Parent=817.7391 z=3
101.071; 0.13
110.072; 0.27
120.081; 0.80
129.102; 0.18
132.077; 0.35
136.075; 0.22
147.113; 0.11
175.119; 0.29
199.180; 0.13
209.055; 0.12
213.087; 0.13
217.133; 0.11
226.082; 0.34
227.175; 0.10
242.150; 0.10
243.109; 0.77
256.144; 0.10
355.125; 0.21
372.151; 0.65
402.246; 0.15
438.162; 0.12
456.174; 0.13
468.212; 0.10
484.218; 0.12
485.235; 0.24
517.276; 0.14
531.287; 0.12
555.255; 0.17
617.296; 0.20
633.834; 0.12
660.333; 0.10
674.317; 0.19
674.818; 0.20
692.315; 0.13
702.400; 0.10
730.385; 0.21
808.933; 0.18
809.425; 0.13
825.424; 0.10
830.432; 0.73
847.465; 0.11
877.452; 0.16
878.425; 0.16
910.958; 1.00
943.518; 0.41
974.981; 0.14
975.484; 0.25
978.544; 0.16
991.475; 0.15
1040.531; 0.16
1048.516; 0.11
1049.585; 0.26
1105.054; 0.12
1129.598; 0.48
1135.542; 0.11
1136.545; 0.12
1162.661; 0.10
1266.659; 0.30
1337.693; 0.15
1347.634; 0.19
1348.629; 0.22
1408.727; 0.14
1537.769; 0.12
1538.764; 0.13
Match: NQELQW[Oxidation]VEAAHWIGLEENLR
P(correct): 70%
Close rivals: another sequence or form (30%)
Measured neutral mass: 2450.195 Da
Peak annotations:
* 910.958 = y15-H2O++
* 243.109 = b2+
* 830.432 = y7+
* 372.151 = b3+
* 1129.598 = y9+
* 943.518 = y8+
* 226.082 = b2-NH3+
* 1266.659 = y10+
* 175.119 = y1+
* 110.072 = Imm-H
* 975.484 = y16-NH3++
* 485.235 = b4+
* 355.125 = b3-NH3+
* 1040.531 = y17++
* 402.246 = y3+
* 1337.693 = y11+
* 974.981 = y16-H2O++
* 1408.727 = y12+
* 101.071 = Imm-Q
* 1538.764 = y13+ iso1
* 633.834 = y10++
* 1105.054 = y18++
* 531.287 = y4+
* 1537.769 = y13+
* 468.212 = b4-NH3+
* 660.333 = y5+
* 242.150 = int. LQ

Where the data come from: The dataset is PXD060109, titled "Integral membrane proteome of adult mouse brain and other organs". The sample derives from Mus musculus. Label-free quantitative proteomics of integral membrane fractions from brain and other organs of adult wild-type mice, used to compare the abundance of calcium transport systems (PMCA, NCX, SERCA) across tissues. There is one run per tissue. Sample conditions: genotype: wild type; material: lung; extract: integral membrane fraction (carbonate-extracted); time: adult. The protein sample was treated with trypsin for digestion.